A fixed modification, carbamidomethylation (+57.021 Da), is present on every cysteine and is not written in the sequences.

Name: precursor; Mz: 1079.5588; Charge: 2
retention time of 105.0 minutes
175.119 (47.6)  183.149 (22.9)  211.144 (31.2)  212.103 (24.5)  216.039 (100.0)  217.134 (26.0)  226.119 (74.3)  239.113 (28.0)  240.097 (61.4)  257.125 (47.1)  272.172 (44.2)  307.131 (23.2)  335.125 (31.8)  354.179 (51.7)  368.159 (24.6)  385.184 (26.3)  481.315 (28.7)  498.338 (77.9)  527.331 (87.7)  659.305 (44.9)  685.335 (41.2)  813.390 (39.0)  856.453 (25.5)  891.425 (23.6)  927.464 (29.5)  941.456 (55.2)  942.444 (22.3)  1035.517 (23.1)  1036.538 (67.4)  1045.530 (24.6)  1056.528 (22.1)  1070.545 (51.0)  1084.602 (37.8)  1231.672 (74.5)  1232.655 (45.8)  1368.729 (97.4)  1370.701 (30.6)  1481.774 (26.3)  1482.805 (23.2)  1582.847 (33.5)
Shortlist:
#1 [+42.0106]-EYLQTLHFDTLLDGVVPR (35%)
Neutral mass: 2157.103 Da
Fragment annotation: y1 175.119; y2 272.172; y5 527.331; y10 1084.602; y11 1231.672; y12 1368.729; b2 335.125; b7 927.464; b5-H2O 659.305; a2 307.131

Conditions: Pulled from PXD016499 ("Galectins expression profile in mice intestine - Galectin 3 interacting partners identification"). Sample origin: Mus musculus. Recorded for this sample: strain: C57BL/6; material: jejunum enterocytes. Proteins were digested with trypsin. Ions fragmented via HCD.